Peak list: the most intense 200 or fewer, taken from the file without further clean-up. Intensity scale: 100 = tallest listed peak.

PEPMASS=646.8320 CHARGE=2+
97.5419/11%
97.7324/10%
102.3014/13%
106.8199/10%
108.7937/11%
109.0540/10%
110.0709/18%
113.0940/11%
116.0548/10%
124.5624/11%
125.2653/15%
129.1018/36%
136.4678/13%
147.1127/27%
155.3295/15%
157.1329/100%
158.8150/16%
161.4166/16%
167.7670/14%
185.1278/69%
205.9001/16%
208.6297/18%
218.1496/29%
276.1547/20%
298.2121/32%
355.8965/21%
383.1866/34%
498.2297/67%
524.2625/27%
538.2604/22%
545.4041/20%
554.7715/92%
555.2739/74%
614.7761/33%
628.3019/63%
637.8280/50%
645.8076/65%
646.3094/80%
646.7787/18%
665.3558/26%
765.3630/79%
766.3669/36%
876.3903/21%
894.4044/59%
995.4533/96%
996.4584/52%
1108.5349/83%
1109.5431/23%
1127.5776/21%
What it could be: {"AILTEHSEGHAK": "very high"}
Modified residues: none
Chemical formula: C55H89N17O19
Matched intensity: 69%
From protein: ATP-dependent zinc metalloprotease FtsH (ftsH, A0A2G9IGA4)
Position in protein: 593-604
Organism: Prevotella intermedia
Measured neutral mass: 1291.649 Da
Peak assignments: 157.1329 -> a2, 995.4533 -> y9, 554.7715 -> y10^2, 1108.5349 -> y10, 765.3630 -> y7, 555.2739 -> y10^2 iso1, 185.1278 -> b2, 498.2297 -> y9^2, 628.3019 -> y6, 894.4044 -> y8, 996.4584 -> y9 iso1, 637.8280 -> precursor-H2O^2, 129.1018 -> y1-H2O, 766.3669 -> y7 iso1, 383.1866 -> y7^2, 298.2121 -> b3, 218.1496 -> y2, 147.1127 -> y1, 665.3558 -> b6, 1109.5431 -> y10 iso1, 538.2604 -> b10^2, 876.3903 -> y8-H2O, 110.0709 -> immonium H

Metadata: Sample species: Prevotella intermedia ATCC 25611 = DSM 20706. The sample: strain: ATCC 25611. The peptides come from proteins digested with trypsin. Note that the instrument was Orbitrap Fusion Lumos.